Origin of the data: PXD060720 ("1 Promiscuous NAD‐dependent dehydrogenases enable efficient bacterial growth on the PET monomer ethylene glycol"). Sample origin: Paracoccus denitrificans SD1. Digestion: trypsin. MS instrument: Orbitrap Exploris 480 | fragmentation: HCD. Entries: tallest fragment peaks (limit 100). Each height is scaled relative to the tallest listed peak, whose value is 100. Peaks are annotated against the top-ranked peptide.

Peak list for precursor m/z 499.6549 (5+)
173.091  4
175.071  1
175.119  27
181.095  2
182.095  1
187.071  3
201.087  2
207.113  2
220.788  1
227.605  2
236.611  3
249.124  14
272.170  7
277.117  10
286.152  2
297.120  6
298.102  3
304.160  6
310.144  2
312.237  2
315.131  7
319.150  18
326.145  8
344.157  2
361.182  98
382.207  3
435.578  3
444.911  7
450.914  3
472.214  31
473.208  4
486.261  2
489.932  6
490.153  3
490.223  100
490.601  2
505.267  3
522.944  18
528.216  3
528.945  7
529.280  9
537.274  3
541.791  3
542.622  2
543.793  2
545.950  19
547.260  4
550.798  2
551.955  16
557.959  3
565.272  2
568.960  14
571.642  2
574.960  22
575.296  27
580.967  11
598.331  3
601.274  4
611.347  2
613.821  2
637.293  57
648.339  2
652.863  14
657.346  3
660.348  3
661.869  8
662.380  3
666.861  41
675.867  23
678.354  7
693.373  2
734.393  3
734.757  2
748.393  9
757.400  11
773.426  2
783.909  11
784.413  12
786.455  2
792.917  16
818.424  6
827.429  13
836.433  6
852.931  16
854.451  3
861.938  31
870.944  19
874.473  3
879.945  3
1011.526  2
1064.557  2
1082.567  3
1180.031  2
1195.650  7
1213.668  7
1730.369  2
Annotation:
175.119,y1 +R
304.160,y2 +E
361.182,y3 +G
181.095,y3++
490.223,y4 +E
637.293,y5 +F
319.150,y5++
201.087,b2 +EA
315.131,b3 +N
565.272,b5 +IH
678.354,b6 +I
550.798,b10++
1213.668,b11 +L
675.867,b12++ +H
450.914,b12+++
757.400,b13++ +Y
505.267,b13+++
792.917,b14++ +A
528.945,b14+++
836.433,b15++ +S
557.959,b15+++
879.945,b16++ +S
286.152,y2-H2O
344.157,y3-NH3
472.214,y4-H2O
236.611,y4-H2O++
310.144,y5-H2O++
297.120,b3-H2O
298.102,b3-NH3
547.260,b5-H2O
660.348,b6-H2O
773.426,b7-H2O
874.473,b8-H2O
1011.526,b9-H2O
1082.567,b10-H2O
541.791,b10-H2O++
1195.650,b11-H2O
598.331,b11-H2O++
666.861,b12-H2O++
748.393,b13-H2O++
783.909,b14-H2O++
827.429,b15-H2O++
870.944,b16-H2O++
173.091,a2
537.274,a5
175.071,int. SS
187.071,int. EG
249.124,int. FE-CO
277.117,int. FE
529.280,b14+++ isotope
784.413,b14-H2O++ isotope
Best candidate: EANIHILTHALHYASSVFEGER
Chance of being right: 0.99
Could also be: none
Elemental formula: C111H168N32O34 | Intensity explained: 68% | Bonds covered: 16 of 21 | Protein's organism: Paracoccus denitrificans | Measured neutral mass: 2493.238 Da